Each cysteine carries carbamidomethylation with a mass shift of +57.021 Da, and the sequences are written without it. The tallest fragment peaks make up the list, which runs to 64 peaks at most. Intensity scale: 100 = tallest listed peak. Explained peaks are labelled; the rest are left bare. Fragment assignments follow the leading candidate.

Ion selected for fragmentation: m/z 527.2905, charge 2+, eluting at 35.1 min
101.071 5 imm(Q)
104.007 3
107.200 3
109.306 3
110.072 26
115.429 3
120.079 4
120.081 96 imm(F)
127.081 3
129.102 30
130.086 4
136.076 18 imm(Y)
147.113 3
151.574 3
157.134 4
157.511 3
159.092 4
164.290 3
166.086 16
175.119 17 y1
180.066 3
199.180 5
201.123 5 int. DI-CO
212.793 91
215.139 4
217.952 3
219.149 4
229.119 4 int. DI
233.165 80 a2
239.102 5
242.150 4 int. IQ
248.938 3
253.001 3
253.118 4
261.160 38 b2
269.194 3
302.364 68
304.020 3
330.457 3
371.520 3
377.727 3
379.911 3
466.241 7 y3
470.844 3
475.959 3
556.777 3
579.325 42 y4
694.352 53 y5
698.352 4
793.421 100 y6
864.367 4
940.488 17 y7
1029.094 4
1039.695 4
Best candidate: LFVDIQYR, probability 0.99
PTMs: none
Formula: C50H76N12O13
Calculated monoisotopic mass: 1052.5655 Da
Error: +0.9 ppm
Intensity explained: 58%
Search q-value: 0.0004
Species: Legionella pneumophila
Observed mass: 1052.566 Da
Residues whose order the peaks leave open: Q6-Y7

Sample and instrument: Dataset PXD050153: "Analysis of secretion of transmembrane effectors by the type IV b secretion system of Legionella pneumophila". The sample was taken from Legionella pneumophila. Enzyme used for proteolysis: trypsin. The spectra come from Q Exactive, and fragmentation was by HCD.